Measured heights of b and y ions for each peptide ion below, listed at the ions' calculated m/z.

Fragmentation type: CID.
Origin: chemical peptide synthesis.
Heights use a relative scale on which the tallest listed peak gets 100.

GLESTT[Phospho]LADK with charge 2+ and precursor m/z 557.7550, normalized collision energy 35
171.113 25 b(2)
262.140 40 y(2)
300.155 24 b(3)
333.177 35 y(3)
364.665 2 y(6)²⁺
387.187 11 b(4)
408.181 1 y(7)²⁺
446.261 20 y(4)
472.702 52 y(8)²⁺
488.235 11 b(5)
529.244 41 y(9)²⁺
627.275 25 y(5)
669.249 5 b(6)
728.323 24 y(6)
782.333 4 b(7)
815.355 100 y(7)
853.370 11 b(8)
944.397 49 y(8)
968.397 15 b(9)

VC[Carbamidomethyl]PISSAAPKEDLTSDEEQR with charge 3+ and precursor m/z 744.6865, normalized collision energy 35
260.106 10 b(2)
561.263 1 y(4)
676.290 1 y(5)
723.839 4 y(12)²⁺
735.369 4 b(14)²⁺
759.358 1 y(13)²⁺
763.322 3 y(6)
794.876 3 y(14)²⁺
838.392 4 y(15)²⁺
864.369 1 y(7)
881.908 12 y(16)²⁺
883.434 3 b(9)
938.450 3 y(17)²⁺
977.453 3 y(8)
986.977 100 y(18)²⁺

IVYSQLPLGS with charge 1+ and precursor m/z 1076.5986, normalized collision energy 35
373.208 6 y(4)
486.292 8 y(5)
591.314 13 b(5)
614.351 1 y(6)
701.383 3 y(7)
704.398 100 b(6)
801.451 5 b(7)
864.446 15 y(8)
914.535 21 b(8)
971.556 41 b(9)

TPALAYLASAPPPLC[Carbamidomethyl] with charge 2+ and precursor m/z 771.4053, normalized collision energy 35
389.185 2 y(3)
454.266 3 b(5)
486.238 8 y(4)
583.291 100 y(5)
617.329 7 b(6)
654.328 9 y(6)
730.413 11 b(7)
741.360 12 y(7)
801.451 10 b(8)
812.397 12 y(8)
888.483 3 b(9)
925.481 6 y(9)
959.520 39 b(10)
1056.572 4 b(11)
1088.544 4 y(10)
1363.762 3 b(14)

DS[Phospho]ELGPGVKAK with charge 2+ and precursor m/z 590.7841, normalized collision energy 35
218.150 2 y(2)
328.708 3 y(7)²⁺
346.245 3 y(3)
385.250 1 y(8)²⁺
412.075 2 b(3)
449.771 8 y(9)²⁺
502.335 4 y(5)
525.159 4 b(4)
533.271 100 y(10)²⁺
582.181 12 b(5)
599.388 4 y(6)
656.409 11 y(7)
769.493 5 y(8)
835.323 2 b(8)
1034.455 3 b(10)

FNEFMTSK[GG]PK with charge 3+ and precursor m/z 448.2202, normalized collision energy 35
147.113 6 y(1)
244.166 100 y(2)
262.119 28 b(2)
287.171 18 y(4)²⁺
337.695 39 y(5)²⁺
391.161 28 b(3)
403.215 16 y(6)²⁺
476.750 19 y(7)²⁺
486.303 37 y(3)
538.230 47 b(4)
541.271 64 y(8)²⁺
550.247 22 b(8)²⁺
573.336 72 y(4)
598.292 19 y(9)²⁺
669.270 34 b(5)
674.383 46 y(5)
770.318 11 b(6)
805.424 1 y(6)
857.350 2 b(7)
952.492 1 y(7)

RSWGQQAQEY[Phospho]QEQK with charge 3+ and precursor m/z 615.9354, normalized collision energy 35
215.614 5 b(3)²⁺
244.140 13 b(2)
275.171 7 y(2)
308.154 14 b(5)²⁺
372.183 38 b(6)²⁺
388.155 4 y(5)²⁺
404.214 13 y(3)
407.701 100 b(7)²⁺
430.220 25 b(3)
452.676 23 y(6)²⁺
471.731 60 b(8)²⁺
487.241 26 b(4)
516.705 95 y(7)²⁺
532.273 33 y(4)
536.252 88 b(9)²⁺
552.224 54 y(8)²⁺
657.767 27 b(10)²⁺
680.282 8 y(10)²⁺
708.793 18 y(11)²⁺
721.796 18 b(11)²⁺
743.358 64 b(6)
775.302 79 y(5)
786.317 33 b(12)²⁺
801.833 9 y(12)²⁺
814.395 100 b(7)
845.349 2 y(13)²⁺
850.347 93 b(13)²⁺
904.345 94 y(6)
942.454 23 b(8)
1032.403 29 y(7)
1071.497 3 b(9)
1103.441 18 y(8)
1231.499 1 y(9)
1314.526 2 b(10)

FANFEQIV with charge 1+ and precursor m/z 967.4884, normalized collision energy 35
480.224 2 b(4)
609.267 7 b(5)
635.340 3 y(5)
737.325 18 b(6)
749.383 4 y(6)
850.409 100 b(7)

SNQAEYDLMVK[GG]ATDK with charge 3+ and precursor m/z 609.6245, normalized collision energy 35
202.082 12 b(2)
217.616 2 y(4)²⁺
262.140 6 y(2)
330.141 10 b(3)
338.685 15 y(5)²⁺
363.187 8 y(3)
388.219 14 y(6)²⁺
401.178 8 b(4)
434.225 19 y(4)
453.739 17 y(7)²⁺
510.281 18 y(8)²⁺
530.221 17 b(5)
567.795 18 y(9)²⁺
649.326 49 y(10)²⁺
676.362 31 y(5)
693.284 4 b(6)
697.324 3 b(11)²⁺
713.848 44 y(11)²⁺
749.366 100 y(12)²⁺
775.431 23 y(6)
783.367 4 b(13)²⁺
808.311 12 b(7)
813.396 78 y(13)²⁺
840.880 7 b(14)²⁺
870.417 6 y(14)²⁺
906.471 14 y(7)
921.395 8 b(8)
1019.555 5 y(8)
1052.435 5 b(9)
1134.582 3 y(9)
1151.504 2 b(10)

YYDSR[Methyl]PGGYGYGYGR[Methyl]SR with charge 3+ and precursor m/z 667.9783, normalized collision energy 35
327.134 5 b(2)
603.786 5 y(11)²⁺
647.280 20 b(11)²⁺
652.353 100 y(5)
699.310 10 b(5)
709.374 5 y(6)
838.400 5 y(15)²⁺
914.408 5 b(16)²⁺